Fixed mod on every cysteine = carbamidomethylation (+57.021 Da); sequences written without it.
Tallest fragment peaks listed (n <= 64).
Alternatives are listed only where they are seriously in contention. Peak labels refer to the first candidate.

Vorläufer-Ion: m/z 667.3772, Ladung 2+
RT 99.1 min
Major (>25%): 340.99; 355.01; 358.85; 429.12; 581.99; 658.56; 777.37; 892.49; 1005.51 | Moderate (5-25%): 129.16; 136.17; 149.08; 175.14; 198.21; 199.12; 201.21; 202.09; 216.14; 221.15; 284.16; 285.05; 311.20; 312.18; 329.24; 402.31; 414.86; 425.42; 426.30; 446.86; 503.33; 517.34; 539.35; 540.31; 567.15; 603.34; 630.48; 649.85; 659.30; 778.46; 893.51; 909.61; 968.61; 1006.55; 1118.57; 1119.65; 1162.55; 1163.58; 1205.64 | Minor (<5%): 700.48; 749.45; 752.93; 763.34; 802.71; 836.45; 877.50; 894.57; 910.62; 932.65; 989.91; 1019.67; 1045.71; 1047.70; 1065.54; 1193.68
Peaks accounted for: 175.14 (y1) | 198.21 (b2-H2O) | 216.14 (b2) | 311.20 (b3-H2O) | 329.24 (b3) | 402.31 (y3) | 446.86 (y7(2+)) | 503.33 (y8(2+)) | 517.34 (y4) | 539.35 (b5-H2O) | 603.34 (y10(2+)) | 630.48 (y5) | 658.56 (prec-H2O(2+)) | 777.37 (y6) | 778.46 (y6 isotope) | 892.49 (y7) | 893.51 (y7 isotope) | 932.65 (b8) | 1005.51 (y8) | 1006.55 (y8 isotope) | 1118.57 (y9) | 1119.65 (y9 isotope) | 1205.64 (y10)
Best match: QSIIDFIDKVR
Confidence in the match: almost certain
Other possibilities: n/a
Modified residues: none
Molecular formula: C60H100N16O18
Theoretical neutral mass: 1332.7402 Da
Explained intensity: 50%
Bond coverage: 9 of 10
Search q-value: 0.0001
Protein match: Apolipoprotein B-100 (apoba, A0A8N7T7N7)
Observed mass: 1332.740 Da
Order taken from the database: K9-V10

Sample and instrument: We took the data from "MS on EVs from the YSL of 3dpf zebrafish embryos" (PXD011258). The material is from Danio rerio. The study characterises extracellular vesicles (exosomes) in zebrafish using CD63-pHluorin as a marker. EVs from cultured zebrafish fibroblasts were profiled first. Then EVs from dissociated 3 dpf embryos expressing CD63-pHluorin in the yolk syncytial layer were enriched by GFP-trap and compared with a background pull-down from non-expressing control embryos. Sample details: material: extracellular vesicles. Protein cleavage by trypsin. Spectra were recorded on LTQ Orbitrap using HCD fragmentation. Fragment masses are of low resolution, good to about 0.5 m/z.